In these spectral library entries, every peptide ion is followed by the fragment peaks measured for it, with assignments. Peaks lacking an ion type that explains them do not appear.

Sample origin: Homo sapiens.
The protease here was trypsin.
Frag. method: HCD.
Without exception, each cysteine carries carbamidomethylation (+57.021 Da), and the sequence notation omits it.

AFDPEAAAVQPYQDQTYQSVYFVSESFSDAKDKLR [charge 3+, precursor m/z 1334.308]
120.082 43 immonium F
136.077 36 immonium Y
175.120 15 y1
191.119 20 a2
214.120 7 int AAA
219.114 11 b2
280.131 7 int PEA-H2O
298.141 100 int PEA
313.188 5 int AAAV
315.170 4 int QSV
334.141 18 b3
342.132 18 int DPE
369.179 43 int PEAA
389.184 12 int QPY
407.159 4 int YQD
413.172 11 int DPEA
416.301 40 y3
431.195 4 b4
440.217 45 int PEAAA
504.213 13 int PYQD
531.331 11 y4
539.284 27 int PEAAAV
542.223 4 b5-H2O
560.240 13 b5
631.275 29 b6
691.849 5 y12++
702.310 34 b7
713.441 4 y6-NH3
730.459 54 y6
741.392 5 y13++
773.351 42 b8
872.418 25 b9
896.458 4 y15++
932.518 13 y8
1000.478 5 b10
1079.593 5 y9
1166.622 21 y10
1382.699 22 y12
1481.757 5 y13
1492.711 4 y25-NH3++
1501.227 19 y25++
1501.726 43 y25++ isotope
1614.796 4 y27++
1628.836 6 y14
1650.301 5 y28++
1791.907 6 y15
Estimated confidence: very strong, 99%

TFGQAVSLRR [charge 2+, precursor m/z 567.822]
112.087 7 immonium R-NH3
120.081 11 immonium F
157.108 1 y1-H2O
158.093 3 y1-NH3
175.119 51 y1
177.102 5 int FG-CO
186.088 6 int GQ
205.097 3 int FG
221.128 100 a2
249.123 35 b2
257.126 5 int GQA
288.135 2 b3-H2O
306.144 10 b3
314.194 2 y2-NH3
315.704 1 y5++
331.220 2 y2
333.155 5 int FGQ
351.226 3 y6++
357.224 1 int SLR
404.192 2 int FGQA
406.742 3 y7-NH3++
415.254 6 y7++
416.195 3 b4-H2O
427.277 2 y3-NH3
434.203 7 b4
435.253 2 y8-NH3++
443.765 30 y8++
456.293 1 int VSLR
487.231 5 b5-H2O
505.239 7 b5
508.786 5 y9-NH3++
514.310 24 y4-NH3
517.299 23 y9++
531.338 9 y4
558.818 21 precursor-H2O++
559.315 32 precursor-NH3++
586.297 3 b6-H2O
604.308 3 b6
613.377 19 y5-NH3
630.403 11 y5
684.415 29 y6-NH3
701.443 15 y6
812.476 7 y7-NH3
829.501 3 y7
868.511 3 y8-H2O
869.495 52 y8-NH3
886.520 21 y8
932.534 3 a9
960.527 25 b9
1016.565 3 y9-NH3
Estimated confidence: very strong, 99%